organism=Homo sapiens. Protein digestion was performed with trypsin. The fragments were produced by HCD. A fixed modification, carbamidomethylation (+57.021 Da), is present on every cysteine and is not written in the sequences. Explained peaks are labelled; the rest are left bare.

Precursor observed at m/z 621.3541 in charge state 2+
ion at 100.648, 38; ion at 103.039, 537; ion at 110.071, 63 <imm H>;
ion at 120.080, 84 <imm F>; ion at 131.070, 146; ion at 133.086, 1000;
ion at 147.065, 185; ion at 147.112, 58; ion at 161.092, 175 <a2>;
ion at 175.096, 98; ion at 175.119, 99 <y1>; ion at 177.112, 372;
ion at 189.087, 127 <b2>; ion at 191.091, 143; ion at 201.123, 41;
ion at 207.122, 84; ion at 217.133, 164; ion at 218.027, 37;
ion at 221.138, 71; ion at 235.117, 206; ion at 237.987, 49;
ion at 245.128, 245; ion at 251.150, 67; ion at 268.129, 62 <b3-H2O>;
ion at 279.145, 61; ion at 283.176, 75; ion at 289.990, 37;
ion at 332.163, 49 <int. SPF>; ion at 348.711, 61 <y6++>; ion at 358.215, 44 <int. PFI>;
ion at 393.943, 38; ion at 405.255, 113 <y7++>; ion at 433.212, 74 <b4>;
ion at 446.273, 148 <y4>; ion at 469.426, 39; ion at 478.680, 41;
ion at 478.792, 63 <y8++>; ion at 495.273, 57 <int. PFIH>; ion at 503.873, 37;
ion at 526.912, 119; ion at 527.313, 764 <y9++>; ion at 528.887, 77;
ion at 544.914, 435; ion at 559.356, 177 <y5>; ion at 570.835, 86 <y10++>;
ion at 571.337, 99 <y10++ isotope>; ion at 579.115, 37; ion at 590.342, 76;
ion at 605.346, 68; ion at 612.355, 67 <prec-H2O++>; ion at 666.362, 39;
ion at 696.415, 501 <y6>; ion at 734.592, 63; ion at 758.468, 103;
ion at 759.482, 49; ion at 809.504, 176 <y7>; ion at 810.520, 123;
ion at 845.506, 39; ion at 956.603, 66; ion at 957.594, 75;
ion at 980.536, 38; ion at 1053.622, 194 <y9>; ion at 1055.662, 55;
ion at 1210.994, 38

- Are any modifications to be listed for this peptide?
  No, none.

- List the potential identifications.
  TSPFIHLSIAR, 99%